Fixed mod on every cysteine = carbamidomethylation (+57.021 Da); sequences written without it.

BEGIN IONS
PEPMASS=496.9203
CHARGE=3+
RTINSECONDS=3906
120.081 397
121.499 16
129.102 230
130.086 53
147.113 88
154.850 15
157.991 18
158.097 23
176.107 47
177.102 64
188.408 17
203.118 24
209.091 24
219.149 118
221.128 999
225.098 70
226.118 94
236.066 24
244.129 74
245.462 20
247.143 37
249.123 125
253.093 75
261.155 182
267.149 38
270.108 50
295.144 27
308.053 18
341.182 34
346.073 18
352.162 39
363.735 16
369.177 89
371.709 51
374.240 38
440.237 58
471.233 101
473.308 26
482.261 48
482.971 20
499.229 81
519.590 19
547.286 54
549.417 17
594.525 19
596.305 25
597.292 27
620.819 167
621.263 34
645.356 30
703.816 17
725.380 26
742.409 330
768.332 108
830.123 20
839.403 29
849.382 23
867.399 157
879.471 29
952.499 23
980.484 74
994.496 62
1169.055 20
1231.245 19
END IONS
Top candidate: TFFVDHPGDVINK
Estimated confidence: 99%
Modifications: none; Elemental formula: C69H101N17O20; Calculated mass: 1487.7409 Da; Precursor mass error: -1.2 ppm; Intensity explained: 76%; Cleavages seen: 10 of 12; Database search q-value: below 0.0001; Protein: Actin-related protein 8 (LOC113494418, A0A7E5VJS1); Position in protein: 332-344; Organism: Trichoplusia ni; Residues whose order the peaks leave open: T1-F2, G8-D9
Peak annotations:
221.128	a2
120.081	Imm-F
742.409	y7
129.102	y1-18
261.155	y2
620.819	y11^2
249.123	b2
219.149	int. FV-28
369.177	int. PGDV
147.113	y1
499.229	int. FVDH
253.093	int. DH
244.129	y2-17
225.098	int. DH-28
994.496	y9
440.237	y8^2
547.286	y10^2
130.086	y1-17
371.709	y7^2
270.108	int. PGD
482.261	int. PGDVI
352.162	int. VDH
267.149	int. FF-28
374.240	y3
247.143	int. FV
645.356	y6
879.471	y8
295.144	int. FF
725.380	y7-17
473.308	y4
596.305	int. PGDVIN

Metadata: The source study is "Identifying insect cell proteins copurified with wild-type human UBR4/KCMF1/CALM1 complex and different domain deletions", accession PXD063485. In terms of species, the sample is from Trichoplusia ni. Complexes overexpressed in High Five cells, purified by HisTrap and size-exclusion chromatography; in-solution urea denaturation, DTT/IAA, digestion with trypsin, LysC or AspN (semi-specific N-terminal search); Orbitrap Exploris 480. Experimental condition: strain: High Five cells; material: purified recombinant human UBR4/KCMF1/CALM1 complex with copurified insect proteins; extract: HisTrap affinity and size-exclusion purification. Proteins were proteolysed with trypsin. Fragmentation by HCD; spectra measured on Orbitrap Exploris 480.